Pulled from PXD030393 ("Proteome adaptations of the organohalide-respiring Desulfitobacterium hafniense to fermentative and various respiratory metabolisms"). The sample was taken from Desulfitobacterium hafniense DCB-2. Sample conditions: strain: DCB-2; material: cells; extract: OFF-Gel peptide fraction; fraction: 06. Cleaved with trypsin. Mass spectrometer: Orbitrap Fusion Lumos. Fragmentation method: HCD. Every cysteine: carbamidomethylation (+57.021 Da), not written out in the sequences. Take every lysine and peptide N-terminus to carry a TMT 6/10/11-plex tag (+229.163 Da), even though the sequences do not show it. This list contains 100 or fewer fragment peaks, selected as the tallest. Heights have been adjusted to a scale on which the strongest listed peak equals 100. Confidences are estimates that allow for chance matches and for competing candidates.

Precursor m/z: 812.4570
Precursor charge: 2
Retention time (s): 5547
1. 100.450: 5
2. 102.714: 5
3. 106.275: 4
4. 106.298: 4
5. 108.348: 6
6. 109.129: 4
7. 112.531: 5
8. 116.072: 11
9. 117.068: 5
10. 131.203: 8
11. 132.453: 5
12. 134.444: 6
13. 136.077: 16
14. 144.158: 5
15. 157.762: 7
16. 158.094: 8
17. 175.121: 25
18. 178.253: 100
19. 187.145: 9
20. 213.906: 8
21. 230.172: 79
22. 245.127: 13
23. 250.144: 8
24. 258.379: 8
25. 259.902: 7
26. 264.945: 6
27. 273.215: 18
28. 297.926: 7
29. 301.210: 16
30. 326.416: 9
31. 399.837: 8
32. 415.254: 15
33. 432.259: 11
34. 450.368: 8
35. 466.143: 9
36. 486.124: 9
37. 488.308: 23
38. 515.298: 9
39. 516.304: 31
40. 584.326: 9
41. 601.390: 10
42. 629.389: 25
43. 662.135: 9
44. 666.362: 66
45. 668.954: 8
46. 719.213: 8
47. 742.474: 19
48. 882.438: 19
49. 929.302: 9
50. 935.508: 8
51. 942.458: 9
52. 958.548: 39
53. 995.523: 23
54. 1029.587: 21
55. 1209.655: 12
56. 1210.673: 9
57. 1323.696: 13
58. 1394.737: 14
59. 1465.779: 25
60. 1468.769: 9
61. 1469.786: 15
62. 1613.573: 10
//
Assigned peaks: 175.121 y1 +R, 432.259 y4 +GLS, 666.362 y6 +AY, 882.438 y8 +TD, 995.523 y9 +L, 1209.655 y11 +TI, 1323.696 y12 +N, 301.210 b1 +A, 415.254 b2 +N, 516.304 b3 +T, 629.389 b4 +I, 742.474 b5 +L, 958.548 b7 +TD, 1029.587 b8 +A, 158.094 y1-NH3, 245.127 y2-NH3, 273.215 a1, 488.308 a3, 601.390 a4, 136.077 immonium Y, 230.172 cleaved tag
Best candidate: ANTILTDAYGLSR
ID confidence: 99%
Modified residues: only the fixed ones
Monoisotopic mass: 1622.8831 Da
Matched intensity: 54%
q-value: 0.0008
Species: Desulfitobacterium hafniense